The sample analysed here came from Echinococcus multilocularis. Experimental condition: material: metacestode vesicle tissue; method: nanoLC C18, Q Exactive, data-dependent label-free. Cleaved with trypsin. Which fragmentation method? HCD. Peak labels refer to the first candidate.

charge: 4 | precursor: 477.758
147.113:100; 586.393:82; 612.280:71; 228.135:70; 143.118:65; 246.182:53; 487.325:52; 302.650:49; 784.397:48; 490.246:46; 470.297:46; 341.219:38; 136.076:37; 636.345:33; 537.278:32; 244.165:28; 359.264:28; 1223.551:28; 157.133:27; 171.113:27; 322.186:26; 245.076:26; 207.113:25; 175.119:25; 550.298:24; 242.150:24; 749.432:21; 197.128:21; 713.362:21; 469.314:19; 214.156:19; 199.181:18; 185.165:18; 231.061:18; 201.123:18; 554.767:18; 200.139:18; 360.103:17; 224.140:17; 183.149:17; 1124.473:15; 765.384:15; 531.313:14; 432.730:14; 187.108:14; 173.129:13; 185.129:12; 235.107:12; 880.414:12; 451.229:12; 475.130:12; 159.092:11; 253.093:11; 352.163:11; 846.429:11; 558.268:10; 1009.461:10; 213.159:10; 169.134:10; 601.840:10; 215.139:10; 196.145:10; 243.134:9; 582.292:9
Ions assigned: 147.113: y1, 586.393: y5, 612.280: b11^2, 246.182: y2, 487.325: y4, 490.246: b9^2, 470.297: y4-NH3, 341.219: int(VQI), 636.345: b6, 537.278: b5, 244.165: y4^2, 359.264: y3, 1223.551: b11, 749.432: b7, 469.314: y4-H2O, 554.767: b10^2, 360.103: int(DDE), 432.730: b8^2, 475.130: int(DDED), 352.163: int(DHV)
Match: VGKDHVLDDEDVVQIVK, near certain, 99%
PTMs: none | Theoretical neutral mass: 1907.0000 Da | Explained intensity: 45% | Bond coverage: 12 of 16 | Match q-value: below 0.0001 | Taxon: Echinococcus multilocularis | Precursor neutral mass: 1907.003 Da